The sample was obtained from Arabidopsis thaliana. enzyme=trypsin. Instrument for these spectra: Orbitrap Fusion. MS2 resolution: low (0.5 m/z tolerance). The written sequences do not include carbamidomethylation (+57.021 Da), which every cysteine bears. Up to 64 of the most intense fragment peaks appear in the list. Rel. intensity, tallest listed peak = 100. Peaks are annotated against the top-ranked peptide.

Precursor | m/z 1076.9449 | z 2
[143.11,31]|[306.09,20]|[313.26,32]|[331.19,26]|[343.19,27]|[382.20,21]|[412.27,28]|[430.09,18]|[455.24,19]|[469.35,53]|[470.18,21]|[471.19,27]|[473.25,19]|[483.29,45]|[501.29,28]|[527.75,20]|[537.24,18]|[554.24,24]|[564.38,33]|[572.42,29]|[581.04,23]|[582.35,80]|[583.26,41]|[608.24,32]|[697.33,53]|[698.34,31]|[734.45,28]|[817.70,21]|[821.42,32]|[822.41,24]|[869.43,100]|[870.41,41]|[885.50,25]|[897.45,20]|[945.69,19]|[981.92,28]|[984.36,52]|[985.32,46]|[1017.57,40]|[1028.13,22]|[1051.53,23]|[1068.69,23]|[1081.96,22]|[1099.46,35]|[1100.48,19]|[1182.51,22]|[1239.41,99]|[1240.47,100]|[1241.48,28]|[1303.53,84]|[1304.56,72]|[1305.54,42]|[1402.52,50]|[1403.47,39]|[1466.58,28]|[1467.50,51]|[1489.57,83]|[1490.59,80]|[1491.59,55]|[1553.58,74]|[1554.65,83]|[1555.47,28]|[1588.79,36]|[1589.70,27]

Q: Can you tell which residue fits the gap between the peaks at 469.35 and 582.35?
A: Observed 113.00, residue mass 113.08, matched to leucine or isoleucine (L/I).

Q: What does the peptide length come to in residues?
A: Its length is 20 residues.

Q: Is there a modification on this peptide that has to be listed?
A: Yes, record oxidation on M11.

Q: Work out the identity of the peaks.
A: a2+ 143.11 | y2+ 306.09 | b4+ 343.19 | b5-H2O+ 382.20 | y3+ 469.35 | y3+ M+1 470.18 | a6+ 473.25 | b6-H2O+ 483.29 | b6+ 501.29 | y4-H2O+ 564.38 | a7+ 572.42 | y4+ 582.35 | y5+ 697.33 | y5+ M+1 698.34 | y7+ 869.43 | y7+ M+1 870.41 | y8+ 984.36 | y9+ 1099.46 | y9+ M+1 1100.48 | y11+ 1303.53 | y11+ M+1 1304.56 | y12+ 1466.58 | y13+ 1553.58 | y13+ M+1 1554.65

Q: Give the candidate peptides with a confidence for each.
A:
#1 GIGDGTVSYGM[Oxidation]DDGDDIYMR [near certain, 99%]

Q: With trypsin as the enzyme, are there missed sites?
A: It has none.

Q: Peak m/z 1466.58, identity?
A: m/z 1466.58 = y12+; the last 12 residues (YGMDDGDDIYMR), charge 1+.

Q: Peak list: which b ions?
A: b4 and b6.

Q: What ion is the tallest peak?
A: That peak, m/z 869.43, is y7+: the last 7 residues (GDDIYMR), charge 1+.